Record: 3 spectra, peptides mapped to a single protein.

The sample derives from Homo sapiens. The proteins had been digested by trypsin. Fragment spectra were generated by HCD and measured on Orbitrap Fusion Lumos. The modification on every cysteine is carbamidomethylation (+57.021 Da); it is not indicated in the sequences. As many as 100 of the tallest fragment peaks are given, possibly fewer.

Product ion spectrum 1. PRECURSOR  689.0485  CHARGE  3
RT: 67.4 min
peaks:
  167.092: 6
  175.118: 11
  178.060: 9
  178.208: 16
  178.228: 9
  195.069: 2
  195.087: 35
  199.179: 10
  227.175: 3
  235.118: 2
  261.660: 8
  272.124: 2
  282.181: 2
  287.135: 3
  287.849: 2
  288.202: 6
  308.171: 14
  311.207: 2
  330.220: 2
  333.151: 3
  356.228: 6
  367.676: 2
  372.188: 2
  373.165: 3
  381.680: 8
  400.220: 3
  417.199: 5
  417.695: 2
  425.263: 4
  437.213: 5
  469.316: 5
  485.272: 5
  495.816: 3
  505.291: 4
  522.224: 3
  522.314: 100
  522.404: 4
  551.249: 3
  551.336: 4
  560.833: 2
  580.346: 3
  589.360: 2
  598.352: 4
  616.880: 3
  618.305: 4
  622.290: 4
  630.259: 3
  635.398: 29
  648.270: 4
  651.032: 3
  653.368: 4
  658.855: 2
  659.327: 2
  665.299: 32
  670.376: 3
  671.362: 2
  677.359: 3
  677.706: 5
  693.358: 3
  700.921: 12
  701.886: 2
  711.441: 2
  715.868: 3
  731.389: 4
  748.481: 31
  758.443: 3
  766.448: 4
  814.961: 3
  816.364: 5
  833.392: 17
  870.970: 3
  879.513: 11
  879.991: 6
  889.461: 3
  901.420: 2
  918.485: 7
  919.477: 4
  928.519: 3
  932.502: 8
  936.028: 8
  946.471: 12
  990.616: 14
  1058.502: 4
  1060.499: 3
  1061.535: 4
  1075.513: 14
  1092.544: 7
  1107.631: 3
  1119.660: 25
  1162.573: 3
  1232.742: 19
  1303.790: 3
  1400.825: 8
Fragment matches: 167.09 (a2) | 175.12 (y1) | 195.09 (b2) | 199.18 (int(LL-CO)) | 227.18 (int(LL)) | 235.12 (int(PH)) | 261.66 (y4++) | 282.18 (int(PAL)) | 288.20 (y2) | 308.17 (b3) | 333.15 (b6++) | 356.23 (int(K(+114.04)L)) | 372.19 (int(EK(+114.04))) | 373.17 (b7-NH3++) | 381.68 (b7++) | 417.20 (b8++) | 425.26 (y3) | 437.21 (b4) | 469.32 (int(K(+114.04)LL)) | 485.27 (int(LEK(+114.04))) | 495.82 (y7++) | 505.29 (y4-NH3) | 522.31 (y4) | 551.25 (b5) | 551.34 (y8-H2O++) | 598.35 (int(LEK(+114.04)L)) | 616.88 (y9++) | 635.40 (y5) | 648.27 (b6-NH3) | 659.33 (b11++) | 665.30 (b6) | 700.92 (y11++) | 715.87 (b12++) | 748.48 (y6) | 766.45 (int(PALEK(+114.04)L)) | 814.96 (y13++) | 816.36 (b8-NH3) | 833.39 (b8) | 870.97 (y14-NH3++) | 889.46 (b15++) | 936.03 (y15++) | 946.47 (b9) | 990.62 (y7) | 1075.51 (b10) | 1119.66 (y8) | 1232.74 (y9) | 1303.79 (y10) | 1400.83 (y11)
Possible identities:
  GHLENNPALEK(+114.04)LLPHIR, probability 0.99

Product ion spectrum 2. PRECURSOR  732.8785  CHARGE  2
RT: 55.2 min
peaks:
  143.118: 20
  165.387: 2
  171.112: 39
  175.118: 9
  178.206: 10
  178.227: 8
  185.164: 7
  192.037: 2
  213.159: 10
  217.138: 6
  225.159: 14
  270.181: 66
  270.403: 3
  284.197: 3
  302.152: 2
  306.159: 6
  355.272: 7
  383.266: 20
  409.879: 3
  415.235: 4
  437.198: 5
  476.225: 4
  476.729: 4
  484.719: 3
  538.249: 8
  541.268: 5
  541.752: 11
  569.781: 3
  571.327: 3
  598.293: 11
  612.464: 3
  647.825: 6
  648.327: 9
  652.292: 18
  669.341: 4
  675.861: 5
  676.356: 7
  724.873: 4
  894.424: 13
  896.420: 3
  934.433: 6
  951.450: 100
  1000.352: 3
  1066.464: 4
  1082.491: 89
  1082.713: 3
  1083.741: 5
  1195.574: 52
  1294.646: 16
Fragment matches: 143.12 (a2) | 171.11 (b2) | 175.12 (y1) | 185.16 (int(VL-CO)) | 213.16 (int(VL)) | 270.18 (b3) | 302.15 (int(LMG)) | 306.16 (y2) | 355.27 (a4) | 383.27 (b4) | 437.20 (y3) | 476.23 (y7++) | 476.73 (y7++ isotope) | 538.25 (y4) | 541.75 (y8++) | 571.33 (b6) | 598.29 (y9++) | 647.83 (y10++) | 652.29 (y5) | 894.42 (y6) | 934.43 (y7-NH3) | 951.45 (y7) | 1082.49 (y8) | 1195.57 (y9) | 1294.65 (y10)
Possible identities:
  AVVLMGK(+114.04)NTMMR, probability 0.99

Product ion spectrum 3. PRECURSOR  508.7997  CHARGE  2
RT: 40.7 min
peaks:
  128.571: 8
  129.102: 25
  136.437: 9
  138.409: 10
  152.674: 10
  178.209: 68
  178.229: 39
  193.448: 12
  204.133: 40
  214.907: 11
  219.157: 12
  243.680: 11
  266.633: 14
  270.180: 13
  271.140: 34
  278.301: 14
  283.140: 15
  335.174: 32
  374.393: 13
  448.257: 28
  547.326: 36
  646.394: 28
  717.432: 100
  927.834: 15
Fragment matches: 129.10 (y1-H2O) | 204.13 (y2) | 270.18 (int(AVV)) | 283.14 (b2-NH3) | 335.17 (y3) | 448.26 (y4) | 547.33 (y5) | 646.39 (y6) | 717.43 (y7)
Possible identities:
  GK(+114.04)AVVLMGK, probability 0.99

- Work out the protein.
  Large ribosomal subunit protein uL10 (RPLP0, P05388).

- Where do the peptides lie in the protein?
  GKAVVLMGK (49-57), AVVLMGKNTMMR (51-62), GHLENNPALEKLLPHIR (67-83).

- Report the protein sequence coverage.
  Coverage = 31/317 residues = 10%.